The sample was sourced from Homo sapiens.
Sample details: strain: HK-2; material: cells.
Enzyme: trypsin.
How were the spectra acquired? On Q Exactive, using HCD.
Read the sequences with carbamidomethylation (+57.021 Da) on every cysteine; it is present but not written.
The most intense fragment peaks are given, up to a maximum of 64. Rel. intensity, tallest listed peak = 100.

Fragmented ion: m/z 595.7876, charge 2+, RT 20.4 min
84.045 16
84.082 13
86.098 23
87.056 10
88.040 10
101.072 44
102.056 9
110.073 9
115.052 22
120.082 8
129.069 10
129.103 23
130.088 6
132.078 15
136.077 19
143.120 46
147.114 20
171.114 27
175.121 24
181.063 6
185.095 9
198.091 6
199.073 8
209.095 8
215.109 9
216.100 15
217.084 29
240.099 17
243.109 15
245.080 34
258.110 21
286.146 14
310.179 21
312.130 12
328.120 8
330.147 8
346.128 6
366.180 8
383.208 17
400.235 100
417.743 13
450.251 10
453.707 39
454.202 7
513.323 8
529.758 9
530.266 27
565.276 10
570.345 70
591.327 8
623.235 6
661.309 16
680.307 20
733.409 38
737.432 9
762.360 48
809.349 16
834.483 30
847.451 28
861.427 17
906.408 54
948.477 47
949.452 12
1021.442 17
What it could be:
- GGQSVTMGYYK, probability 99%
Chemical formula: C52H79N13O17S
Calculated mass: 1189.5438 Da
Precursor error: +14.2 ppm
Share of listed intensity explained: 31%
Peptide ends: one end was not made by the enzyme
Explained peaks: 84.045 Q-NH3 immonium | 84.082 K-NH3 immonium | 87.056 a2 | 101.072 Q immonium | 115.052 b2 | 129.103 y1-H2O | 130.088 y1-NH3 | 136.077 Y immonium | 147.114 y1 | 243.109 b3 | 310.179 y2 | 312.130 b4-H2O | 330.147 b4 | 529.758 y9-H2O²⁺ | 530.266 b6 | 661.309 b7 | 762.360 y6 | 861.427 y7 | 948.477 y8